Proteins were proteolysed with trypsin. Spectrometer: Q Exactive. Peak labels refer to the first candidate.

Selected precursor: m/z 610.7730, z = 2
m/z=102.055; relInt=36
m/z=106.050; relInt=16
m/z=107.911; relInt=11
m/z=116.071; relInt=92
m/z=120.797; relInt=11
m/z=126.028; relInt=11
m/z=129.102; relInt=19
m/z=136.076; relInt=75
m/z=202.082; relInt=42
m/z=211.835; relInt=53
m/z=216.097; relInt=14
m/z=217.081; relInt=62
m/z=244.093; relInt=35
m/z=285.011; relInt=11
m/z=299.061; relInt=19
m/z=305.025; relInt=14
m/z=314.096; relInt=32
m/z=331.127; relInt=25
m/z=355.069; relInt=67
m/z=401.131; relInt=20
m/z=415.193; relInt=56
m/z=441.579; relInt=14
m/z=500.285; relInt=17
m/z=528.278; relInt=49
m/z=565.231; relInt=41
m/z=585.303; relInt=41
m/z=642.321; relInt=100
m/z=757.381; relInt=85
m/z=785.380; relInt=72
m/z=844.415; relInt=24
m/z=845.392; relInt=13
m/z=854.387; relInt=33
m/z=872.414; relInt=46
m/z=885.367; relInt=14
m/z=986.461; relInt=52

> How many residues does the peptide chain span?
Its length is 11 residues.

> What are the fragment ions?
imm(E) at 102.055, y1 at 106.050, internal SN at 202.082, internal NE-CO at 216.097, y2-H2O at 217.081, internal NE at 244.093, y3-H2O at 331.127, b3 at 415.193, a4 at 500.285, b4 at 528.278, b5 at 585.303, b6 at 642.321, a7 at 757.381, b7 at 785.380, a8 at 844.415, b8 at 872.414, b9 at 986.461

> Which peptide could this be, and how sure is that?
REEIGGE[Methyl]SNES, probability 0.90

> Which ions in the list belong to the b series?
b3, b4, b5, b6, b7, b8 and b9.

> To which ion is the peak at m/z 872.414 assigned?
Peak at m/z 872.414, assigned b8: the first 8 residues (REEIGGES), charge 1+.

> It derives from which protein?
Large ribosomal subunit protein uL16 (rplP, P14577), residues 134 to 144.